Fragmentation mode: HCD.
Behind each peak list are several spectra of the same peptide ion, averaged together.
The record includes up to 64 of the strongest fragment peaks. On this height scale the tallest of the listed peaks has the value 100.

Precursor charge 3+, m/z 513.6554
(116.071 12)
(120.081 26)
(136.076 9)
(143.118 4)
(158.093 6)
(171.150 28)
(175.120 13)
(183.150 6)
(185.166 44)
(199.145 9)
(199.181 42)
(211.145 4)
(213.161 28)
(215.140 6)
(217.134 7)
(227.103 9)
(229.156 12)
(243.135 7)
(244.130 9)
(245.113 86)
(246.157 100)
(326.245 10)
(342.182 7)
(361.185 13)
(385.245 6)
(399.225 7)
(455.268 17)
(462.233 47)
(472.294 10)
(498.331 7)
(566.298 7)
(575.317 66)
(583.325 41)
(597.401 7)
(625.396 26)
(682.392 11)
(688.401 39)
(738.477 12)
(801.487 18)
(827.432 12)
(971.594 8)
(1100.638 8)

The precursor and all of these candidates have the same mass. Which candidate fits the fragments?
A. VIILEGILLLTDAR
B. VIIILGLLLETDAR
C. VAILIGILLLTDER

A; VIILEGILLLTDAR.

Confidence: confident
Ions assigned: y1-NH3 158.093, y1 175.120, a2 185.166, b2 213.161, int LT 215.140, int LE 243.135, y2 246.157, b3 326.245, y3 361.185, y4 462.233, y5 575.317, a6 597.401, b6 625.396, y6 688.401, b7 738.477, y7 801.487, y9 971.594, y10 1100.638